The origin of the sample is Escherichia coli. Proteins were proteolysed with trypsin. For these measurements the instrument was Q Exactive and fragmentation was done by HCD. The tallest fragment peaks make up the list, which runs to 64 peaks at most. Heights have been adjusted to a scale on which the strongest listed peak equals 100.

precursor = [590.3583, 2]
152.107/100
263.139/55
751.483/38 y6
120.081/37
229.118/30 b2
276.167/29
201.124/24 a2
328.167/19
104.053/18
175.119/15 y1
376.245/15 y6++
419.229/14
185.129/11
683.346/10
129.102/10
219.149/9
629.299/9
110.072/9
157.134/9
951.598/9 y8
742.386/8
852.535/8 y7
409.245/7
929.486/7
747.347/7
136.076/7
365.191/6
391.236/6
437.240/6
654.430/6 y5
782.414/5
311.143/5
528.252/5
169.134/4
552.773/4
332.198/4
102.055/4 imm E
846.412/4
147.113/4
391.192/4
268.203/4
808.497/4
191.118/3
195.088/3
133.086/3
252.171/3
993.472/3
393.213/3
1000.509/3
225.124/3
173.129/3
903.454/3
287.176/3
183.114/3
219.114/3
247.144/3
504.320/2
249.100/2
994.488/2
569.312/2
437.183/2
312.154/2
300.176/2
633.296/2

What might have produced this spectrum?
* VEVTPGLK[+68.0262]IR	almost certain

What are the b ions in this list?
b2.

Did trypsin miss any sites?
No missed sites.

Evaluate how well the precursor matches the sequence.
The error is -0.2 ppm, given a calculated m/z of 590.3584.

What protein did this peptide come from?
Ribosomal large subunit pseudouridine synthase B (rluB, Q8X4Q8), residues 42 to 51.